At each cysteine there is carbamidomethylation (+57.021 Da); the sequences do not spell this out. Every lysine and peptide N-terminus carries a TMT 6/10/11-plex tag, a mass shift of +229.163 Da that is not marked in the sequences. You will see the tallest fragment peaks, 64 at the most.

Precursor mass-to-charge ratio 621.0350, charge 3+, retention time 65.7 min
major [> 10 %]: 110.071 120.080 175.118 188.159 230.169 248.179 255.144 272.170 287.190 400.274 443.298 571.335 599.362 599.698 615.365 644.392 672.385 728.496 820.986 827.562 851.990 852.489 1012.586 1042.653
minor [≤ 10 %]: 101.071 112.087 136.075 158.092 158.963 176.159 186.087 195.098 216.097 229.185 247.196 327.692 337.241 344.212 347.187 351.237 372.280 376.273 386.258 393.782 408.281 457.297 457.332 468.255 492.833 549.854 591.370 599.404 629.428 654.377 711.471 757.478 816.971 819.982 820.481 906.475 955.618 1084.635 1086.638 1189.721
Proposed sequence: GIGNTFSQVVKPR (prob. 99%)
PTMs: only the fixed ones; Intensity explained: 53%; Protein: G-patch domain and KOW motifs-containing protein (Gpkow, Q56A08); Residues: 182-194; Measured neutral mass: 1860.083 Da; Residues whose order the peaks leave open: none
Peak annotations: 175.118: y1+; 272.170: y2+; 629.428: y3+; 728.496: y4+; 827.562: y5+; 955.618: y6+; 1042.653: y7+; 1189.721: y8+; 287.190: b1+; 400.274: b2+; 457.297: b3+; 571.335: b4+; 672.385: b5+; 906.475: b7+; 158.092: y1-NH3+; 255.144: y2-NH3+; 711.471: y4-NH3+; 654.377: b5-H2O+; 372.280: a2+; 644.392: a5+; 615.365: p-NH3+++; 101.071: Imm-Q; 112.087: Imm-R-NH3; 120.080: Imm-F; 230.169: whole tag

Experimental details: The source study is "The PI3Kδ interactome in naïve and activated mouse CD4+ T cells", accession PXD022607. The sample under study is from Mus musculus. Conditions of this sample: material: CD4+ T cell blasts; extract: streptavidin affinity purification; mixed: p110δ-AviTag vs control pull-down, unstimulated vs TCR-stimulated. For digestion, trypsin was used. Instrument: Q Exactive Plus, HCD.